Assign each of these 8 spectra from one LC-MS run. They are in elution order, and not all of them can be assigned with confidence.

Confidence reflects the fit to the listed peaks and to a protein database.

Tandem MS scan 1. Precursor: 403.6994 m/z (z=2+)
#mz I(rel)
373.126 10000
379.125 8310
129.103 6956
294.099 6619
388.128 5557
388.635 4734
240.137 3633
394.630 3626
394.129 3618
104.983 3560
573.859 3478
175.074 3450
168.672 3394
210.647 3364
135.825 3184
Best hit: KEDSEAK [45%]
Peak identities:
y1-H2O+: 129.103
b2-H2O+: 240.137

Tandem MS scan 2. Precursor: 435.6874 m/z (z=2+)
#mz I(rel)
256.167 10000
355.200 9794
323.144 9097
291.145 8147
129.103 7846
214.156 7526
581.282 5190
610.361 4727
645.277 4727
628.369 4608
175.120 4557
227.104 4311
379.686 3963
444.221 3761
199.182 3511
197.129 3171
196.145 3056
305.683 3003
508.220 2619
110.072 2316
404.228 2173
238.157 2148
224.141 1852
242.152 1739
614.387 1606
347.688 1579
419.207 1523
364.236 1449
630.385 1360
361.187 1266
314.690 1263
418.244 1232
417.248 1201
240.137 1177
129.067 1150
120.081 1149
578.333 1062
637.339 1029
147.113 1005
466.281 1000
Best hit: unassigned

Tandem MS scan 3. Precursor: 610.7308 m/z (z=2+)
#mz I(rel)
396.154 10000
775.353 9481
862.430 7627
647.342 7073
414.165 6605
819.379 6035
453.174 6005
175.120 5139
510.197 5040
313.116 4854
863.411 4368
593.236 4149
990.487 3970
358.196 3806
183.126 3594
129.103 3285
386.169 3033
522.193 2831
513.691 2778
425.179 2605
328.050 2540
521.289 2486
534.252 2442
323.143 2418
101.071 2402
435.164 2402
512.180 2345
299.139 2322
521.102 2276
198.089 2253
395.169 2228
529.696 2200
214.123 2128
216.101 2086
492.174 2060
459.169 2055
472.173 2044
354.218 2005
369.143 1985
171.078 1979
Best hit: no reliable match

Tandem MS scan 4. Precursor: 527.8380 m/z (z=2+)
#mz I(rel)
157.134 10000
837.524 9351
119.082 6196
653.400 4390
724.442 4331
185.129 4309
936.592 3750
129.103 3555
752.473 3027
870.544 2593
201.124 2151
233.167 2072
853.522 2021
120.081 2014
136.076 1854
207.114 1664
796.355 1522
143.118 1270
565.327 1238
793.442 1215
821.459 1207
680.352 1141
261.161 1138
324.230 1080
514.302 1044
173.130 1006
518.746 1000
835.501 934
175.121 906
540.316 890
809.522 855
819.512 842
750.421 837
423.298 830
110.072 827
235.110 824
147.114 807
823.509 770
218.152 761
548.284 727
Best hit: unassigned

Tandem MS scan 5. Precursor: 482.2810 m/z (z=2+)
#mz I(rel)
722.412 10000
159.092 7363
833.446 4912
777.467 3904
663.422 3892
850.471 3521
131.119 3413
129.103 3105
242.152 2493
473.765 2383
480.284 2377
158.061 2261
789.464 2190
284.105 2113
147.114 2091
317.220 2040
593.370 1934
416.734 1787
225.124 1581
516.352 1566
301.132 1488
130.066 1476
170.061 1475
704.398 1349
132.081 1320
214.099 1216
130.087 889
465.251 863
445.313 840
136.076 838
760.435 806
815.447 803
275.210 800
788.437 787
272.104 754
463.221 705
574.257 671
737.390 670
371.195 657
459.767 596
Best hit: LQELYGIK [98%]
Peak identities:
y1+: 147.114
y3+: 317.220
y4+: 480.284
y5+: 593.370
y6+: 722.412
y7+: 850.471
b2+: 242.152
b3+: 371.195
y1-H2O+: 129.103
y1-NH3+: 130.087
y6-H2O+: 704.398
y7-NH3+: 833.446
y7-H2O++: 416.734
b2-NH3+: 225.124
precursor-NH3++: 473.765
int. ELYG: 463.221
imm. Y: 136.076

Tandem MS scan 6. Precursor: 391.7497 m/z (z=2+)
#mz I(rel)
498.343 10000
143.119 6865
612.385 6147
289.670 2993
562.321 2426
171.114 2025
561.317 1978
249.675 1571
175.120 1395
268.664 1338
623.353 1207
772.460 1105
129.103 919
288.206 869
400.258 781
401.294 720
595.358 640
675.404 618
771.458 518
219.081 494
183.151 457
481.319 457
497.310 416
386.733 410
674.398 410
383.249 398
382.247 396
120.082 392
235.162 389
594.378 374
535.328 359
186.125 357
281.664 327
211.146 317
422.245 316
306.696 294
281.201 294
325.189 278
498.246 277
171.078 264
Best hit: GLNPLLR [85%]
Peak identities:
y1+: 175.120
y2+: 288.206
y4+: 498.343
y4++: 249.675
y5+: 612.385
y5++: 306.696
b2+: 171.114
y4-NH3+: 481.319
y5-NH3+: 595.358
a2+: 143.119
int. PL-CO: 183.151
int. PL: 211.146
int. LNP: 325.189

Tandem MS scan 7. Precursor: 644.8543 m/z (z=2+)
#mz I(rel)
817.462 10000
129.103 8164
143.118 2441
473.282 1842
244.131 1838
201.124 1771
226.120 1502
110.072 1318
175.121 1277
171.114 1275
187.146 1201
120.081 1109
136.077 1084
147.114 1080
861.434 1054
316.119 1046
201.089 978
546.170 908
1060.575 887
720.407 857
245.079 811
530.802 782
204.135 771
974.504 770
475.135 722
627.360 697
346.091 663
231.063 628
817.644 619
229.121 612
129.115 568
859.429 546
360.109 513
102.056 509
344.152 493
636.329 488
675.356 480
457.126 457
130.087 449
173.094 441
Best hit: DLDKPEFAVVR [80%]
Peak identities:
y1+: 175.121
y6+: 720.407
y7+: 817.462
y8++: 473.282
y9+: 1060.575
y9++: 530.802
b2+: 229.121
b3+: 344.152
a2+: 201.124
precursor-NH3++: 636.329
imm. E: 102.056
imm. F: 120.081
imm. R: 129.115

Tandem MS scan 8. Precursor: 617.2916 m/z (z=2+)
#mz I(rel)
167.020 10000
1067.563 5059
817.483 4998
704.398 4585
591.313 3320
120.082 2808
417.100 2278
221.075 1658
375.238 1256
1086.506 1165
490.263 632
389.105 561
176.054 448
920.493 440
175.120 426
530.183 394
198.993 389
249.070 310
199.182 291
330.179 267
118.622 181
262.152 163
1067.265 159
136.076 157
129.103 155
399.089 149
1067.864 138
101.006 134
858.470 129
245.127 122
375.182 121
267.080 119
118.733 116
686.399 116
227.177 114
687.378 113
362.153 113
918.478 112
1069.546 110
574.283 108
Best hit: unknown

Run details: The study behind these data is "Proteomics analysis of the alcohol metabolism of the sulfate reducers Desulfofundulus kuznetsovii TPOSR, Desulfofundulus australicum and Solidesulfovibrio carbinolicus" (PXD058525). Sample conditions: material: cells; genotype: wild type; treatment: electron donor: methanol; dose: 20 mM; medium: sulfate basal medium with cobalt and vitamin B12; time: mid-exponential phase. Enzyme used for proteolysis: trypsin. Spectra were acquired by HCD fragmentation; the instrument was Orbitrap Exploris 480.